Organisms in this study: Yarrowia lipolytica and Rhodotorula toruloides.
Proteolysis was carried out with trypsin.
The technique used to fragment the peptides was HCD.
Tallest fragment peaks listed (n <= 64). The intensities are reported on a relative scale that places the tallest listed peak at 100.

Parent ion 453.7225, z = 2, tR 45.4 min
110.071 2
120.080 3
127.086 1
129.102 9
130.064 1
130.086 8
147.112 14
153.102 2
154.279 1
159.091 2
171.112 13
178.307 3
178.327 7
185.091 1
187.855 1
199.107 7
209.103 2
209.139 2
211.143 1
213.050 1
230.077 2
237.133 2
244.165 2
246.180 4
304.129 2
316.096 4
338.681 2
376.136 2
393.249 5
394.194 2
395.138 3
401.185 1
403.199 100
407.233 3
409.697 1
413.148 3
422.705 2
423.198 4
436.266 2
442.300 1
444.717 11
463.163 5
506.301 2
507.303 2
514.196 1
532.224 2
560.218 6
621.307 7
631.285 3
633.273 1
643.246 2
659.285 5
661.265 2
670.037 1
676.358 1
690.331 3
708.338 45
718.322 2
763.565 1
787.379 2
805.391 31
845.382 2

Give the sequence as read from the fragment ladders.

Precursor m/z 453.7225 at 2+ works out to 905.430 Da neutral mass.

y ladder from the C-terminus, baseline water + proton = 19.018:
y1 147.112: +128.094 = K
y2 246.180: +99.068 = V
y3 393.249: +147.069 = F
y4 621.307: +228.058 = C(+125.05)
y5 708.338: +87.031 = S
y6 805.391: +97.053 = P
Remainder from the last y ion to MH+: 101.05 = T

We read the b series from the N-terminus, starting from a proton (1.007):
b2 199.107: +198.100 = tentatively P + T, order unknown
b4 514.196: +315.089 = tentatively C(+125.05) + S, order unknown
b5 661.265: +147.069 = F
From the final b ion to the full peptide (MH+, water subtracted): 227.16 = tentatively K + V, order unknown

So the match is TPSC[Nethylmaleimide]FVK, and its mass works out to 905.432 Da.

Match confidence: 0.99
Explained peaks:
403.199 y_6 2+
708.338 y_5
805.391 y_6
147.112 y_1
171.112 a_2
444.717 prec-H2O 2+
129.102 y_1-H2O
130.086 y_1-NH3
199.107 b_2
621.307 y_4
560.218 internal PSC[Nethylmaleimide]F
393.249 y_3
463.163 internal SC[Nethylmaleimide]F
659.285 internal PSC[Nethylmaleimide]FV
246.180 y_2
316.096 internal SC[Nethylmaleimide]
120.080 F immonium
395.138 internal PSC[Nethylmaleimide]-H2O
690.331 y_5-H2O
413.148 internal PSC[Nethylmaleimide]
787.379 y_6-H2O
376.136 internal C[Nethylmaleimide]F
661.265 b_5
394.194 y_6-H2O 2+
514.196 b_4
633.273 a_5
185.091 internal PS